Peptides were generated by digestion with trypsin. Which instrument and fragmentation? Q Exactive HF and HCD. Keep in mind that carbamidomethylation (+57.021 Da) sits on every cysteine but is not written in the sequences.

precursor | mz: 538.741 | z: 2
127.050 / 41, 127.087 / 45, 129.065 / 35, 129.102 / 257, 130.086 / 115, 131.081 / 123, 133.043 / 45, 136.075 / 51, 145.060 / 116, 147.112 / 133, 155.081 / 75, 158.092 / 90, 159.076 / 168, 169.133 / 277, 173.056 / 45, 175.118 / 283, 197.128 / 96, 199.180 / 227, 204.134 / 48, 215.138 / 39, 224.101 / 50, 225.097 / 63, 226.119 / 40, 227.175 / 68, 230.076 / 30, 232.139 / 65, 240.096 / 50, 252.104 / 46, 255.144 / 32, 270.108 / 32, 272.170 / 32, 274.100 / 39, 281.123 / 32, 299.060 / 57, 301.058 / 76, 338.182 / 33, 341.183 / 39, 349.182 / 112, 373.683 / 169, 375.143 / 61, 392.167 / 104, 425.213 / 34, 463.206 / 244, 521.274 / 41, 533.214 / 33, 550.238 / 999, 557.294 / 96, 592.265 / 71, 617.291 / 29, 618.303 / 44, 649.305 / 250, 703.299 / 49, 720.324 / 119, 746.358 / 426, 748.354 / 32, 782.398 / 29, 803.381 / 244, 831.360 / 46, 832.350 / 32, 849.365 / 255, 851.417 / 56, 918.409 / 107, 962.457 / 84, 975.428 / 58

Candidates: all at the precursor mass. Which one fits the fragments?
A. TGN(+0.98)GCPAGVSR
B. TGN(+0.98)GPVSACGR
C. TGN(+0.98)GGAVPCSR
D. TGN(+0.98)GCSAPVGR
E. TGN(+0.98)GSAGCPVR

Choice B, TGN(+0.98)GPVSACGR. Ion types: b and y; matched: 8 for A, 13 for B, 9 for C, 9 for D and 8 for E.

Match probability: 99%
Fragment ions:
175.118 y1
232.139 y2
392.167 y3
463.206 y4
550.238 y5
649.305 y6
746.358 y7
373.683 y7^2+
803.381 y8
918.409 y9
975.428 y10
159.076 b2
274.100 b3
158.092 y1-NH3
375.143 y3-NH3
533.214 y5-NH3
131.081 a2
127.087 int. GP-CO
145.060 int. GN(+0.98)-CO
155.081 int. GP
169.133 int. PV-CO
173.056 int. GN(+0.98)
197.128 int. PV
230.076 int. GN(+0.98)G
270.108 int. N(+0.98)GP
341.183 int. GPVS
133.043 Imm-C(cam)